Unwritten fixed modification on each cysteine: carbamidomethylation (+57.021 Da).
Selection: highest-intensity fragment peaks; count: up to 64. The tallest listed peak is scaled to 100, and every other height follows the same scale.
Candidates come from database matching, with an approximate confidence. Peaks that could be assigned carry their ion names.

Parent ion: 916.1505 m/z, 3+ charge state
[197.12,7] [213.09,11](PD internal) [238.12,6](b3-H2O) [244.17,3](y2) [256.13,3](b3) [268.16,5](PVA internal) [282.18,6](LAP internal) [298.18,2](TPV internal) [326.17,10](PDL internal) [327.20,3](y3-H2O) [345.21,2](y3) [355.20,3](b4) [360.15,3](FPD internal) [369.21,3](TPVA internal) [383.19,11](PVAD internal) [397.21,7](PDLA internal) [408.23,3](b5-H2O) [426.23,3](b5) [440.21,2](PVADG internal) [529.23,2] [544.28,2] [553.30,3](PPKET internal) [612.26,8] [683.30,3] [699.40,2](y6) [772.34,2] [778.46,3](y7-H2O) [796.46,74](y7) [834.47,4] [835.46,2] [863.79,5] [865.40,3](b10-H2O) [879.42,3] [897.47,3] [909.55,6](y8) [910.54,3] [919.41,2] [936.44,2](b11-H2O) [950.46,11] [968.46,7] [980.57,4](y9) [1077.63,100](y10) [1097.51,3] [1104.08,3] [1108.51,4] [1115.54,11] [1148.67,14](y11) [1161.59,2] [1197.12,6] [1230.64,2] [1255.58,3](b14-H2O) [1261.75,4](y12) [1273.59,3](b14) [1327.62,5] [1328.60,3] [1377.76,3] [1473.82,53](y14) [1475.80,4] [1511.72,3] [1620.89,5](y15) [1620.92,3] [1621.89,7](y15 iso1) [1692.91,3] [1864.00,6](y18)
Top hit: GTPVADGGDLATAFPDLAPALPPKETPK
Match confidence: 99%
Alternatives: none
Calculated mass: 2745.4225 Da
Precursor mass error: +2.6 ppm
Cleavages seen: 15 of 27
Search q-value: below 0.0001
Taxon: Sordaria macrospora
Precursor neutral mass: 2745.430 Da

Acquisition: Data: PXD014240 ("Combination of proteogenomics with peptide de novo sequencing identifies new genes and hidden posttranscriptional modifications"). Biological source: Sordaria macrospora. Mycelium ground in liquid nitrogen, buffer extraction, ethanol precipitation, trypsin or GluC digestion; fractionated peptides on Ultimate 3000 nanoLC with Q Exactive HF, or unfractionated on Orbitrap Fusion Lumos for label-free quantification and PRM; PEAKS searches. The sample: strain: R19027 (wild type); genotype: wild type; genome: PRJNA391581; material: mycelium; time: 7 days; medium: BMM liquid medium; method: trypsin digestion, pH 8. Digestion was done with trypsin.